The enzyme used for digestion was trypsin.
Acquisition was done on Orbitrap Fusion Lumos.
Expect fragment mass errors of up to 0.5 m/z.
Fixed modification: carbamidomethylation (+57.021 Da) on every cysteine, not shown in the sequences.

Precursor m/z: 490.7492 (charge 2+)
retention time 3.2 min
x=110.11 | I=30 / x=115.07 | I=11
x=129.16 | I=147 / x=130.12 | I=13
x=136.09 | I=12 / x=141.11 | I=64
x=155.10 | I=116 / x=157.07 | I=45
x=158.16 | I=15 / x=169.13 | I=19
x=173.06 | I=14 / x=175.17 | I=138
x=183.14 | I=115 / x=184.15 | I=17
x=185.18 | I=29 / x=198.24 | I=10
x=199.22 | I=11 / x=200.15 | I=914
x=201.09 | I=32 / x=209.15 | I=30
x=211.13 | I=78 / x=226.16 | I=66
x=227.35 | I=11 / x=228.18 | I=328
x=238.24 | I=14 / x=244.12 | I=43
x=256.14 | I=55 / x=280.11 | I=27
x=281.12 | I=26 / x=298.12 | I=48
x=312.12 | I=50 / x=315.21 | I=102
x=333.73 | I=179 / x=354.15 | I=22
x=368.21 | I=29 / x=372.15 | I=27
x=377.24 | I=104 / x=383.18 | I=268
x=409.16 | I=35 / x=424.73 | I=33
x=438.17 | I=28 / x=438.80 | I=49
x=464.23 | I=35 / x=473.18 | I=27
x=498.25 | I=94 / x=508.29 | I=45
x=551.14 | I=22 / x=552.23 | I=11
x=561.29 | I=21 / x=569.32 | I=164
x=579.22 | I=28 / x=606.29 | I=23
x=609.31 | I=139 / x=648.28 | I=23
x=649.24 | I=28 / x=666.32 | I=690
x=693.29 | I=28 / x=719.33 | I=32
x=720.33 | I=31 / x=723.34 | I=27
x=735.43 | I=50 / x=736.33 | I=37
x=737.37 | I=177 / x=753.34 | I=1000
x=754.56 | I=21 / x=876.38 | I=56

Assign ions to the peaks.
175.17 is y1+ +R, 312.12 is y2+ +H, 383.18 is y3+ +A, 498.25 is y4+ +D, 569.32 is y5+ +A, 666.32 is y6+ +P, 333.73 is y6++, 753.34 is y7+ +S, 377.24 is y7++, 228.18 is b2+ +NI, 315.21 is b3+ +S, 157.07 is y1-H2O+, 648.28 is y6-H2O+, 649.24 is y6-NH3+, 735.43 is y7-H2O+, 211.13 is b2-NH3+, 298.12 is b3-NH3+, 200.15 is a2+, 110.11 is H immonium

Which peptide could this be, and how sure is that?
NISPADAHR (99%)